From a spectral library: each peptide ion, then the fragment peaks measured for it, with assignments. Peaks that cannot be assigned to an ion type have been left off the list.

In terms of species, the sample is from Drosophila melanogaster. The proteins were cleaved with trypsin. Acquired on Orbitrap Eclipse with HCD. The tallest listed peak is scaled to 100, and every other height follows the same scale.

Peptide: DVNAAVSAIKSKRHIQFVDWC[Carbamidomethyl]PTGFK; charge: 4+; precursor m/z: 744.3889
> 158.092 (int. 7) internal NA-CO
> 159.092 (int. 3) imm. W
> 171.113 (int. 2) internal AV
> 186.087 (int. 13) internal NA
> 187.108 (int. 100) a2
> 214.119 (int. 2) internal VN
> 215.103 (int. 17) b2
> 240.134 (int. 3) internal AVS-H2O
> 257.125 (int. 16) internal NAA
> 258.145 (int. 2) internal AVS
> 294.182 (int. 4) y2
> 329.146 (int. 10) b3
> 329.182 (int. 2) internal AAVS
> 351.203 (int. 7) y3
> 356.194 (int. 4) internal VNAA
> 375.204 (int. 2) internal QFV
> 400.183 (int. 5) b4
> 452.251 (int. 3) y4
> 531.293 (int. 2) y5-H2O
> 549.304 (int. 26) y5
> 709.334 (int. 8) y6
> 749.733 (int. 2) y18 3+
> 773.411 (int. 3) y19 3+
> 802.423 (int. 19) y20 3+
> 835.446 (int. 21) y21 3+
> 859.125 (int. 33) y22 3+
> 882.804 (int. 28) y23 3+
> 895.413 (int. 21) y7
> 895.943 (int. 4) y14 2+
> 920.818 (int. 63) y24 3+
> 925.009 (int. 3) b17-NH3 2+
> 933.520 (int. 7) b17 2+
> 951.480 (int. 3) y15-NH3 2+
> 959.991 (int. 4) y15 2+
> 1003.507 (int. 16) y16 2+
> 1010.440 (int. 14) y8
> 1040.566 (int. 2) b19 2+
> 1067.553 (int. 21) y17 2+
> 1109.508 (int. 6) y9
> 1124.096 (int. 13) y18 2+
> 1159.614 (int. 10) y19 2+
> 1194.125 (int. 2) y20-H2O 2+
> 1203.130 (int. 33) y20 2+
> 1252.665 (int. 11) y21 2+
> 1256.579 (int. 8) y10
> 1288.183 (int. 7) y22 2+
> 1367.614 (int. 2) y11-NH3
> 1384.640 (int. 5) y11
Est. probability: 99%

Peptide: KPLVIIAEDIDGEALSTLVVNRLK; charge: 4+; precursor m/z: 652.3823
> 211.144 (int. 23) b4-NH3 2+
> 226.154 (int. 18) b2
> 551.392 (int. 53) b5
> 571.864 (int. 26) y10 2+
> 629.410 (int. 38) y5
> 664.474 (int. 73) b6
> 728.477 (int. 48) y6
> 735.512 (int. 53) b7
> 757.927 (int. 92) y14 2+
> 841.561 (int. 32) y7
> 942.607 (int. 35) y8
> 979.579 (int. 100) b9
> 1029.639 (int. 60) y9
Est. probability: 99%

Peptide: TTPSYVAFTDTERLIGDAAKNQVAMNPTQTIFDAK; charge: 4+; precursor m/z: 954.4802
> 171.113 (int. 7) internal VA
> 175.107 (int. 33) a2
> 185.092 (int. 30) b2-H2O
> 199.107 (int. 6) internal TP
> 200.139 (int. 13) y2-H2O
> 201.123 (int. 10) y2-NH3
> 203.102 (int. 25) b2
> 218.150 (int. 28) y2
> 228.134 (int. 9) internal QV
> 243.108 (int. 15) internal NQ
> 282.145 (int. 6) b3-H2O
> 327.166 (int. 8) internal PTQ
> 330.144 (int. 32) internal PSY-H2O
> 333.177 (int. 10) y3
> 342.177 (int. 9) internal NQV
> 348.155 (int. 44) internal PSY
> 419.229 (int. 23) internal VAFT
> 447.223 (int. 22) internal PSYV
> 480.245 (int. 28) y4
> 490.265 (int. 9) internal QTIF
> 510.770 (int. 10) y9 2+
> 518.261 (int. 12) internal PSYVA
> 593.329 (int. 9) y5
> 665.329 (int. 6) internal PSYVAF
> 694.377 (int. 22) y6
> 805.411 (int. 8) y7-NH3
> 822.433 (int. 7) y7
> 923.485 (int. 9) y8
> 1020.535 (int. 100) y9
> 1032.517 (int. 11) y28 3+
> 1056.198 (int. 22) y29 3+
> 1060.522 (int. 8) y20 2+
> 1089.220 (int. 13) y30 3+
> 1117.559 (int. 7) y10-NH3
> 1134.578 (int. 36) y10
> 1143.571 (int. 13) y31 3+
> 1172.594 (int. 10) y32 3+
> 1204.938 (int. 18) y33 3+
> 1265.619 (int. 40) y11
> 1336.656 (int. 66) y12
> 1435.721 (int. 19) y13
> 1546.755 (int. 7) y14-NH3
> 1563.772 (int. 7) y14
> 1677.823 (int. 12) y15
Est. probability: 99%

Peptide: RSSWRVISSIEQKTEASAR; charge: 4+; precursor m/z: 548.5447
> 157.108 (int. 3) y1-H2O
> 173.129 (int. 4) internal IS-CO
> 175.119 (int. 11) y1
> 201.123 (int. 3) internal IS
> 203.103 (int. 4) internal TE-CO
> 231.097 (int. 4) internal TE
> 316.162 (int. 2) y3-NH3
> 317.661 (int. 4) y6 2+
> 333.188 (int. 9) y3
> 337.180 (int. 5) b5 2+
> 381.709 (int. 6) y7 2+
> 404.225 (int. 38) y4
> 436.733 (int. 10) y8-H2O 2+
> 437.228 (int. 8) y8-NH3 2+
> 486.772 (int. 3) b8 2+
> 515.258 (int. 4) y5-H2O
> 521.282 (int. 5) b9-H2O 2+
> 530.288 (int. 25) b9 2+
> 533.269 (int. 47) y5
> 544.042 (int. 12) prec-H2O 4+
> 544.292 (int. 27) prec-NH3 4+
> 544.541 (int. 28) prec-NH3 4+ isotope
> 553.637 (int. 11) b14 3+
> 578.318 (int. 3) b10-NH3 2+
> 586.831 (int. 32) b10 2+
> 616.305 (int. 9) y6-H2O
> 634.315 (int. 100) y6
> 642.840 (int. 3) b11-NH3 2+
> 643.341 (int. 3) b11-NH3 2+ isotope
> 651.351 (int. 88) b11 2+
> 656.327 (int. 2) b5-NH3
> 706.374 (int. 5) b12-H2O 2+
> 706.871 (int. 6) b12-NH3 2+
> 715.380 (int. 46) b12 2+
> 755.391 (int. 5) b6-NH3
> 762.409 (int. 21) y7
> 770.917 (int. 4) b13-NH3 2+
> 779.427 (int. 21) b13 2+
> 779.928 (int. 24) b13 2+ isotope
> 873.443 (int. 4) y8-NH3
> 890.469 (int. 5) y8
Est. probability: 99%

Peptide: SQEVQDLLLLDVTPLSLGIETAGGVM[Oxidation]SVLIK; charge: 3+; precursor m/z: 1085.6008
> 183.148 (int. 13) internal PL-CO
> 211.144 (int. 14) internal PL
> 216.097 (int. 19) b2
> 280.165 (int. 15) internal VTP-H2O
> 298.176 (int. 18) internal VTP
> 342.201 (int. 18) internal DLL
> 345.140 (int. 34) b3
> 373.280 (int. 30) y3
> 427.179 (int. 11) b4-NH3
> 444.208 (int. 17) b4
> 468.283 (int. 17) internal PLSLG
> 559.380 (int. 19) y5
> 782.366 (int. 14) b7-H2O
> 800.377 (int. 29) b7
> 855.527 (int. 20) y9-CH4SO
> 862.509 (int. 29) y8
> 895.453 (int. 22) b8-H2O
> 901.508 (int. 15) y9-H2O
> 913.462 (int. 42) b8
> 919.525 (int. 100) y9
> 990.561 (int. 36) y10
> 1026.543 (int. 31) b9
> 1091.609 (int. 41) y11
> 1139.629 (int. 33) b10
> 1220.651 (int. 65) y12
> 1390.754 (int. 34) y14
> 1391.753 (int. 47) y14 isotope
Est. probability: 99%